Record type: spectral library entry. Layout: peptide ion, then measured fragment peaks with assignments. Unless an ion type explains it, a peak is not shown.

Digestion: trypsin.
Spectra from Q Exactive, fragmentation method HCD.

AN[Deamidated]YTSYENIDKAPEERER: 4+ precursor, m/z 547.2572
159.076: 32 = a2 | 161.092: 15 = internal TS-CO | 171.076: 8 = internal TS-H2O | 175.119: 25 = y1 | 187.071: 39 = b2 | 189.087: 13 = internal TS | 200.139: 9 = internal KA | 223.108: 84 = internal SY-CO
228.134: 4 = internal NI | 233.093: 6 = internal SY-H2O | 237.123: 41 = internal YT-CO | 244.093: 9 = internal EN | 244.129: 5 = internal DK | 247.108: 13 = internal YT-H2O | 251.102: 61 = internal SY | 265.118: 27 = internal YT
279.098: 12 = internal N[Deamidated]Y | 286.151: 5 = y2-H2O | 293.113: 12 = internal YE | 295.156: 30 = y4^2 | 304.162: 6 = y2 | 350.134: 7 = b3 | 362.136: 9 = internal N[Deamidated]YT-H2O | 380.145: 9 = internal N[Deamidated]YT
407.156: 7 = internal YEN | 408.204: 19 = y6^2 | 443.723: 22 = y7^2 | 452.901: 6 = y11^3 | 460.263: 6 = y3 | 494.189: 5 = internal SYEN | 495.914: 8 = y12^3 | 507.770: 100 = y8^2
550.269: 25 = y13^3 | 556.772: 5 = y9-NH3^2 | 565.284: 54 = y9^2 | 579.280: 47 = y14^3 | 589.306: 7 = y4 | 612.963: 17 = y15^3 | 613.296: 26 = y15^3 M+1 | 621.826: 26 = y10^2
667.318: 6 = y16^3 | 670.334: 14 = y11-NH3^2 | 670.834: 15 = y11-NH3^2 M+1 | 678.846: 69 = y11^2 | 734.364: 13 = y12-H2O^2 | 734.860: 18 = y12-NH3^2 | 735.358: 23 = y12-NH3^2 M+1 | 743.367: 70 = y12^2
743.869: 70 = y12^2 M+1 | 790.355: 9 = b14-H2O^2 | 798.374: 15 = y6-NH3 | 815.394: 11 = y6 | 824.900: 44 = y13^2 | 825.401: 50 = y13^2 M+1 | 859.906: 10 = y14-NH3^2 | 868.415: 53 = y14^2
886.439: 8 = y7 | 918.941: 27 = y15^2 | 1014.537: 8 = y8
Certainty: 0.95

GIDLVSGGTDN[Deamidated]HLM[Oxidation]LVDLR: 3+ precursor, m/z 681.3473
143.118: 32 = a2 | 158.092: 3 = y1-NH3 | 159.113: 3 = internal VS-CO | 171.113: 22 = b2 | 175.119: 15 = y1 | 185.165: 6 = internal LV-CO | 187.107: 3 = internal VS | 201.123: 20 = internal ID-CO
213.160: 4 = internal LV | 225.098: 3 = internal N[Deamidated]H-CO | 229.118: 19 = internal ID | 251.150: 2 = internal HL | 253.093: 3 = internal N[Deamidated]H | 258.144: 3 = a3 | 271.176: 4 = y2-NH3 | 286.139: 70 = b3
288.202: 100 = y2 | 328.186: 5 = internal DLV | 357.212: 2 = internal LVSG | 371.228: 14 = a4 | 399.223: 13 = b4 | 403.229: 11 = y3 | 470.297: 4 = a5 | 498.291: 3 = b5
502.298: 5 = y4 | 506.784: 5 = y8^2 | 564.297: 4 = y9^2 | 615.382: 8 = y5 | 621.811: 2 = y10^2 | 697.357: 3 = y13-CH4SO^2 | 698.418: 14 = y6-CH4SO | 700.846: 2 = y12^2
720.348: 2 = y13-H2O^2 | 729.355: 20 = y13^2 | 740.874: 10 = y14-CH4SO^2 | 762.417: 7 = y6 | 763.867: 6 = y14-H2O^2 | 772.873: 15 = y14^2 | 790.407: 2 = y15-CH4SO^2 | 811.502: 13 = y7-CH4SO
822.408: 3 = y15^2 | 875.501: 9 = y7 | 948.561: 6 = y8-CH4SO | 1012.559: 4 = y8 | 1063.589: 4 = y9-CH4SO | 1127.593: 5 = y9 | 1242.613: 2 = y10
Certainty: 0.99